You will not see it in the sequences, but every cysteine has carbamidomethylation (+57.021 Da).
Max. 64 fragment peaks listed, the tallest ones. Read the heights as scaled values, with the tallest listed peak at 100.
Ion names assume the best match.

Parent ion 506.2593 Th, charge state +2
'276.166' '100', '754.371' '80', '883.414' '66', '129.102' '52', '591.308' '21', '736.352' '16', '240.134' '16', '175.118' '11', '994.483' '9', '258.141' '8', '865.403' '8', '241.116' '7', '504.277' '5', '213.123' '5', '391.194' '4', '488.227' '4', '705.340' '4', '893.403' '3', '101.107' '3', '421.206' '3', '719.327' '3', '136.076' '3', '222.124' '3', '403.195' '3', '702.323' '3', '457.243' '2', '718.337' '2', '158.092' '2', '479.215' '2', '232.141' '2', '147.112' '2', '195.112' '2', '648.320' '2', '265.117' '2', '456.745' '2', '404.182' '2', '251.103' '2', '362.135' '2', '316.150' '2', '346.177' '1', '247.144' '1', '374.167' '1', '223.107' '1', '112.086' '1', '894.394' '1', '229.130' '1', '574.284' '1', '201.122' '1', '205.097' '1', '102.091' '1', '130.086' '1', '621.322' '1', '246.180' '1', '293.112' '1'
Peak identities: [(101.107, "a1"), (112.086, "imm(R-NH3)"), (136.076, "imm(Y)"), (158.092, "y1-NH3"), (175.118, "y1"), (201.122, "internal SL"), (223.107, "internal YS-CO"), (240.134, "b2-H2O"), (241.116, "b2-NH3"), (251.103, "internal YS"), (258.141, "b2"), (265.117, "internal EY-CO"), (276.166, "y2"), (293.112, "internal EY"), (316.150, "internal SLD"), (374.167, "y3-NH3"), (391.194, "y3"), (403.195, "b3-H2O"), (404.182, "b3-NH3"), (421.206, "b3"), (479.215, "internal YSLD"), (504.277, "y4"), (574.284, "y5-NH3"), (591.308, "y5"), (621.322, "b5"), (718.337, "b6-H2O"), (719.327, "b6-NH3"), (736.352, "b6"), (754.371, "y6"), (865.403, "y7-H2O"), (883.414, "y7")]
Interpretation: KEYSLDTR
Conf.: 99%
PTMs: none
Chemical formula: C43H70N12O16
Monoisotopic mass: 1010.5033 Da
Matched intensity: 78%
Bonds covered: 7 of 7
Observed mass: 1010.504 Da

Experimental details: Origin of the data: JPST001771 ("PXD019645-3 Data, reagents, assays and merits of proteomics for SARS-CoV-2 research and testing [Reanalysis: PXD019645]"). Conditions of this sample: material: cells. The peptides come from proteins digested with trypsin. Tandem mass spectra were obtained on Orbitrap Fusion Lumos.